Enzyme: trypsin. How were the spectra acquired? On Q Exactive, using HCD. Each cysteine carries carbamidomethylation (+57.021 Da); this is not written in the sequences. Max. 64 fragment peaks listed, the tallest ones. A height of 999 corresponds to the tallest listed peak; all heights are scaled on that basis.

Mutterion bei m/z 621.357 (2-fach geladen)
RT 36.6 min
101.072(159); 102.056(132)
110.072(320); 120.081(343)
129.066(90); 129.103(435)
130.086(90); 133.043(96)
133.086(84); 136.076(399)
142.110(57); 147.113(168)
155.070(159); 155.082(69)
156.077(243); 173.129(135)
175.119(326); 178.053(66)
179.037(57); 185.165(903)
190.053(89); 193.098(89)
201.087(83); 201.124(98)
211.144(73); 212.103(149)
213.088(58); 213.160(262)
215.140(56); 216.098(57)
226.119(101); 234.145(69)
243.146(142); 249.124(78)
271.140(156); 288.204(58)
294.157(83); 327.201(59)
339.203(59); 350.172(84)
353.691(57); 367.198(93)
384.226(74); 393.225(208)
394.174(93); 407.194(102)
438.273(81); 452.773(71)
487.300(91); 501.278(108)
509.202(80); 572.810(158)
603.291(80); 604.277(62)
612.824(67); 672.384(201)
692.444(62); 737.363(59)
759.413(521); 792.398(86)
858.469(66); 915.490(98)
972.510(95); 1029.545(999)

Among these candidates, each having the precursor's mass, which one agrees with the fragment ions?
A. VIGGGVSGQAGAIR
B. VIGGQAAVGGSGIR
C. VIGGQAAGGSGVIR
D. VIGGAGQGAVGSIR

A

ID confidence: 0.99
Matched peaks:
| m/z | ion |
|---|---|
| 1029.55 | y12 |
| 185.17 | a2 |
| 759.41 | y8 |
| 175.12 | y1 |
| 213.16 | b2 |
| 672.38 | y7 |
| 101.07 | Q immonium |
| 271.14 | GGGV internal |
| 487.30 | y5 |
| 384.23 | b5 |
| 327.20 | b4 |
| 288.20 | y2 |